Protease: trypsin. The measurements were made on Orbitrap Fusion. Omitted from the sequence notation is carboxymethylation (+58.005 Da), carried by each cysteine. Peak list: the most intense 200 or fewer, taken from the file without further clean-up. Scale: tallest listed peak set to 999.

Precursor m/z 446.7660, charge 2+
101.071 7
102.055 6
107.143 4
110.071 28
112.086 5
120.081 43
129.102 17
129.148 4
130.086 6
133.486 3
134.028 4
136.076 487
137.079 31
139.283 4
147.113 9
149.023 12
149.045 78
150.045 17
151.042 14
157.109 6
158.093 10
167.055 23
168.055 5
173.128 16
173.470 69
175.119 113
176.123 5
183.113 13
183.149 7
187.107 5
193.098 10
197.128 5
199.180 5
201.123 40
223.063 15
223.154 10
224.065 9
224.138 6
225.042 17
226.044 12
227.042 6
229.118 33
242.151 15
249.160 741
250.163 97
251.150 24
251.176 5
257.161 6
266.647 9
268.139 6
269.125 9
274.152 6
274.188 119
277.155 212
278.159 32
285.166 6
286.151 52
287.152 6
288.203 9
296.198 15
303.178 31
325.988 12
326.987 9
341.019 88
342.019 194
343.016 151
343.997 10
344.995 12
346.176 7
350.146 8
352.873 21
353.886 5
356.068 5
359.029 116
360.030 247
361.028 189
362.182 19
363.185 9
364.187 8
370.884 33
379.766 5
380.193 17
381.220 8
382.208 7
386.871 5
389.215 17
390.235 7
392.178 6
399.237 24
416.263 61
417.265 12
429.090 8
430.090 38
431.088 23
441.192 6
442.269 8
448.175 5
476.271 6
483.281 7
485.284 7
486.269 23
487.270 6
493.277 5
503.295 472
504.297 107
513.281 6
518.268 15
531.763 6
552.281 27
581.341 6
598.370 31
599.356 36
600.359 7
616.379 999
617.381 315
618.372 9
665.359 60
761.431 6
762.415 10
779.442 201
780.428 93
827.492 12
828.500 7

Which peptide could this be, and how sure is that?
LYLSLQR, probability 99%

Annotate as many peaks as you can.
175.119 is y1, 303.178 is y2, 416.263 is y3, 503.295 is y4, 616.379 is y5, 779.442 is y6, 277.155 is b2, 157.109 is y1-H2O, 158.093 is y1-NH3, 285.166 is y2-H2O, 286.151 is y2-NH3, 399.237 is y3-NH3, 485.284 is y4-H2O, 486.269 is y4-NH3, 598.370 is y5-H2O, 599.356 is y5-NH3, 761.431 is y6-H2O, 762.415 is y6-NH3, 381.220 is y6-H2O²⁺, 249.160 is a2, 173.128 is LS-CO internal, 183.113 is LS-H2O internal, 201.123 is LS internal, 242.151 is LQ internal, 346.176 is YLS-H2O internal, 364.187 is YLS internal, 442.269 is LSLQ internal, 101.071 is imm Q, 112.086 is imm R-NH3, 136.076 is imm Y, 137.079 is imm Y M+1, 176.123 is y1 M+1, 250.163 is a2 M+1, 278.159 is b2 M+1, 287.152 is y2-NH3 M+1, 417.265 is y3 M+1, 487.270 is y4-NH3 M+1, 504.297 is y4 M+1, 600.359 is y5-NH3 M+1, 617.381 is y5 M+1

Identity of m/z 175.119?
The peak at m/z 175.119 belongs to y1, i.e. the last residue (R), charge 1+.

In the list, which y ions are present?
y1, y2, y3, y4, y5 and y6.

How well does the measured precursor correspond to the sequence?
Expected m/z 446.7662; deviation -0.4 ppm.